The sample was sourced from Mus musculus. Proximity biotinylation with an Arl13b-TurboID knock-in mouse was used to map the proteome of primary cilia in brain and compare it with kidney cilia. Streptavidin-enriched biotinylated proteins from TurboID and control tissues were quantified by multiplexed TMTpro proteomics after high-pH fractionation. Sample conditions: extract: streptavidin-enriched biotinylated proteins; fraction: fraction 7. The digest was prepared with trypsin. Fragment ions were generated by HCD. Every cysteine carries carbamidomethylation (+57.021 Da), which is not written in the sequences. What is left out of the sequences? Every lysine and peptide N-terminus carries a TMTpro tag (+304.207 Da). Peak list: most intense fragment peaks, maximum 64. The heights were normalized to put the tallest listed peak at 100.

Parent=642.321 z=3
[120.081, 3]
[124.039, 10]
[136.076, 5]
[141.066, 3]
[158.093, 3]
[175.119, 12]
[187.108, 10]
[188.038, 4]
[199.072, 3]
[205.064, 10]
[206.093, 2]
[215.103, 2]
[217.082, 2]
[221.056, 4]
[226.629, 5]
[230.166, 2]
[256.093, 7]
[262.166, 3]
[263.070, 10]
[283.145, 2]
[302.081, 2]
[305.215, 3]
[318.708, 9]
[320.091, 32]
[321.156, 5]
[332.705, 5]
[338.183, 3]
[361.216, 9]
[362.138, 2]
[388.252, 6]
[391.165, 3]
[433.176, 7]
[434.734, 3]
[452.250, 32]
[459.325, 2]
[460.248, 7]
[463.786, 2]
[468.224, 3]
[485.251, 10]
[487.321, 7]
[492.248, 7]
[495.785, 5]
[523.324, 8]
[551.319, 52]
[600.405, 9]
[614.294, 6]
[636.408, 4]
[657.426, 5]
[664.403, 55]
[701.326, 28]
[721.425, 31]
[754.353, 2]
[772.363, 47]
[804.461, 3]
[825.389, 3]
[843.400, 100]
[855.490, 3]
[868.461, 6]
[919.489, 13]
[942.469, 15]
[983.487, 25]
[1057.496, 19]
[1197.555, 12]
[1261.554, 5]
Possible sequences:
- M(ox)VIGM(ox)DVAASEFYR [99%]
Calculated mass: 1923.9395 Da | Intensity explained: 86% | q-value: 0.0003 | From protein: Gamma-enolase (Eno2, P17183) | Position in protein: 240-253 | Protein's organism: Mus musculus | Order taken from the database: none
Assignments: 843.400 y7, 664.403 b3, 551.319 b2, 772.363 y6, 320.091 GM(ox)D internal, 452.250 b1, 721.425 b4, 701.326 y5, 983.487 b6, 1057.496 y9, 942.469 y8, 919.489 b6-CH4SO, 175.119 y1, 1197.555 y11-CH4SO, 485.251 y3, 205.064 GM(ox) internal, 263.070 M(ox)D internal, 187.108 DV-CO internal, 600.405 b3-CH4SO, 523.324 a2, 487.321 b2-CH4SO, 433.176 IGM(ox)D internal, 614.294 y4, 868.461 b5, 1261.554 y11, 321.156 y2-NH3, 657.426 b4-CH4SO, 136.076 imm. Y, 636.408 a3, 305.215 cleaved tag, 338.183 y2, 158.093 y1-NH3, 199.072 SE-H2O internal, 825.389 y7-H2O, 468.224 y3-NH3, 804.461 b5-CH4SO, 120.081 imm. F, 217.082 SE internal, 362.138 M(ox)DV internal, 215.103 DV internal, 754.353 y6-H2O